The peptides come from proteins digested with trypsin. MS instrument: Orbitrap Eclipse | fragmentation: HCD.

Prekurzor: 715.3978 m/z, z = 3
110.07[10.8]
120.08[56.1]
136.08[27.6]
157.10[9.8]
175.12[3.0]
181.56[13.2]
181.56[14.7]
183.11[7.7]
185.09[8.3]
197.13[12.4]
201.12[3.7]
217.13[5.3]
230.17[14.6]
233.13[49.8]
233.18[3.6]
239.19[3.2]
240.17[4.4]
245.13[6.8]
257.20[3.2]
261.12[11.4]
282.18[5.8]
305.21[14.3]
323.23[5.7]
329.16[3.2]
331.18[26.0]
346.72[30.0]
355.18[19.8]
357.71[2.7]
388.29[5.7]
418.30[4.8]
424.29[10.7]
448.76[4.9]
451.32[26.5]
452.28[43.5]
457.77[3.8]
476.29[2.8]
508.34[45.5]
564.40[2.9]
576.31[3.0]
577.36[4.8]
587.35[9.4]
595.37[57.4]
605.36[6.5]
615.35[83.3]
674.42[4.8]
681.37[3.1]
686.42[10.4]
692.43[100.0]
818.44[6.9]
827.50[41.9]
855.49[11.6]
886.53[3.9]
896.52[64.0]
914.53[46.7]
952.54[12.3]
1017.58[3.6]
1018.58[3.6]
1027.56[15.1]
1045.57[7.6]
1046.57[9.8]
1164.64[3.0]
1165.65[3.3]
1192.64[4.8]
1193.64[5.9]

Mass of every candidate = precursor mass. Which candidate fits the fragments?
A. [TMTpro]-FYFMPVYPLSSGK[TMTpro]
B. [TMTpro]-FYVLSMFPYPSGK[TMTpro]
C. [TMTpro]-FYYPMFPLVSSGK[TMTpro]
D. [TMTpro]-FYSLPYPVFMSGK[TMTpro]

The answer is B.

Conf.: very high, 99%
Peak annotations: {"Imm-F": 120.08, "Imm-Y": 136.08, "PS-CO internal": 157.10, "LS-H2O internal": 183.11, "PS internal": 185.09, "LS internal": 201.12, "FP-CO internal": 217.13, "PY-CO internal": 233.13, "FP internal": 245.13, "PY internal": 261.12, "whole tag": 305.21, "y4^2": 346.72, "a1": 424.29, "y1": 451.32, "b1": 452.28, "y2": 508.34, "y3-H2O": 577.36, "a2": 587.35, "y3": 595.37, "b2": 615.35, "y4-H2O": 674.42, "a3": 686.42, "y4": 692.43, "b4": 827.50, "y5": 855.49, "a5": 886.53, "b5-H2O": 896.52, "b5": 914.53, "y6": 952.54, "a6": 1017.58, "a6+i": 1018.58, "b6-H2O": 1027.56, "b6": 1045.57, "b6+i": 1046.57, "a7": 1164.64, "a7+i": 1165.65, "b7": 1192.64, "b7+i": 1193.64}